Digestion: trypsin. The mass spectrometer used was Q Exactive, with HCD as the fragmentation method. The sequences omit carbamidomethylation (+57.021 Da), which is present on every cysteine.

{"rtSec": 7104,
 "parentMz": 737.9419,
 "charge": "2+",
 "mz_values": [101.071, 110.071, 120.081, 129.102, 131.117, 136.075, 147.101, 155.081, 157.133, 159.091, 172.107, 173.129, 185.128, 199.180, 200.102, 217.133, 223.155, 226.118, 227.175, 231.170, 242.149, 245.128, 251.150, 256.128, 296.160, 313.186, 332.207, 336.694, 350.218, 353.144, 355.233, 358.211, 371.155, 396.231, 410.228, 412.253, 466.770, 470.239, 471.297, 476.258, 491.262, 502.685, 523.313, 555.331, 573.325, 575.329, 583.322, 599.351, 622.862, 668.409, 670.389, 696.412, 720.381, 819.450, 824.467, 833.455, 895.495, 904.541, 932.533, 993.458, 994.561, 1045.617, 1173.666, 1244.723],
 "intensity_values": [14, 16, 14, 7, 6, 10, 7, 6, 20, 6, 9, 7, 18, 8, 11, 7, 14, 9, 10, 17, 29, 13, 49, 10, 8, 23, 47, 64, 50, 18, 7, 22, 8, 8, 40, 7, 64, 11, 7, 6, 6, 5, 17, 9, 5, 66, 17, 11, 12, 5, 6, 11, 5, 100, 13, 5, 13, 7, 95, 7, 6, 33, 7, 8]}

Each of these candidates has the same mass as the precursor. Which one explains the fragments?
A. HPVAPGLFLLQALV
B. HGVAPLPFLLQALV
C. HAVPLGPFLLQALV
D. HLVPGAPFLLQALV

Which one? D, HLVPGAPFLLQALV.

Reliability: 0.99
Annotation: [(819.450, "b8"), (932.533, "b9"), (575.329, "b6"), (336.694, "b7++"), (466.770, "b9++"), (350.218, "b3"), (251.150, "b2"), (332.207, "b3-H2O"), (410.228, "b8++"), (1045.617, "b10"), (242.149, "internal LQ"), (313.186, "internal LQA"), (358.211, "internal PFL"), (157.133, "internal AL-CO"), (185.128, "internal AL"), (583.322, "internal PGAPFL"), (523.313, "b10++"), (231.170, "y2"), (110.071, "imm. H"), (120.081, "imm. F"), (101.071, "imm. Q"), (223.155, "a2"), (245.128, "internal PF"), (622.862, "b12++"), (470.239, "internal PGAPF"), (599.351, "internal PFLLQ"), (200.102, "internal QA"), (227.175, "internal LL"), (226.118, "internal PGA"), (172.107, "internal QA-CO"), (1244.723, "b12"), (199.180, "internal LL-CO"), (904.541, "a9"), (217.133, "internal PF-CO"), (412.253, "y4-H2O"), (355.233, "internal LLQ"), (471.297, "internal PFLL"), (1173.666, "b11"), (670.389, "internal PFLLQA"), (155.081, "internal PG")]